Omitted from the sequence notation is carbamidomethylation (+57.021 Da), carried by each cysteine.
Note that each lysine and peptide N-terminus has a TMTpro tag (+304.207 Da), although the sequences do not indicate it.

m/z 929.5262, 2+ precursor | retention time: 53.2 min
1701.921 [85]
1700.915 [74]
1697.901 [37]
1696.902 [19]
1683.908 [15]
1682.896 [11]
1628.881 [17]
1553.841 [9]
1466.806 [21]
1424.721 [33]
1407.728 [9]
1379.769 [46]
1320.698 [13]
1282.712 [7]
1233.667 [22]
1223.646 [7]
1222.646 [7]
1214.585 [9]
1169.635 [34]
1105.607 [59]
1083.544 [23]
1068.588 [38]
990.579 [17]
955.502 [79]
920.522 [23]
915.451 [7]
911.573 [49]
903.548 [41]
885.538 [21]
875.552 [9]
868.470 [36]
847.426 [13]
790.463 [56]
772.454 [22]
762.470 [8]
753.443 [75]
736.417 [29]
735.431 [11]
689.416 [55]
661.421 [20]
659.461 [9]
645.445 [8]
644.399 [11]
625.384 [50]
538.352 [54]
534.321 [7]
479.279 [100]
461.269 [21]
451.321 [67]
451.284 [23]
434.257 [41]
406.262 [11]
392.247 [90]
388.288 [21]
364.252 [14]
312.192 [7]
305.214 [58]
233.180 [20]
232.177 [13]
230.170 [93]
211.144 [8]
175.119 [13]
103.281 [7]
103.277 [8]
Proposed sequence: SSPLTLSDQSSK (99%)
PTMs: only the fixed ones
Molecular formula: C67[13C]14H138N16[15N]4O28
Matched intensity: 65%
Bonds covered: 11 of 11
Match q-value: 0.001
From protein: Long-chain-fatty-acid--CoA ligase 4 (ACSL4, O60488)
Protein's organism: Homo sapiens
Neutral mass: 1857.038 Da
Termini: one end was not made by the enzyme
Residues the ladder does not order: none
Fragment matches: b2 (479.279) | b1 (392.247) | y6 (955.502) | y4 (753.443) | y1 (451.321) | b8 (1105.607) | tag ion (305.214) | b5 (790.463) | b4 (689.416) | y2 (538.352) | y3 (625.384) | y10 (1379.769) | b6 (903.548) | y7 (1068.588) | y5 (868.470) | y8 (1169.635) | y4-NH3 (736.417) | a2 (451.284) | prec-H2O(2+) (920.522) | b9 (1233.667) | b5-H2O (772.454) | b6-H2O (885.538) | y11 (1466.806) | b2-H2O (461.269) | a4 (661.421) | b7 (990.579) | a1 (364.252) | b10 (1320.698) | y4-H2O (735.431) | b11 (1407.728) | a6 (875.552) | int(PL) (211.144) | a5 (762.470) | int(PLT) (312.192) | y9 (1282.712)

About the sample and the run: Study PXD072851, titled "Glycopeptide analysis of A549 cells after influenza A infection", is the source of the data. Sample details: organism: Homo sapiens; influenza A virus; strain: A549; material: cells; fraction: F14. Digestion enzyme: trypsin. The fragments were produced by HCD.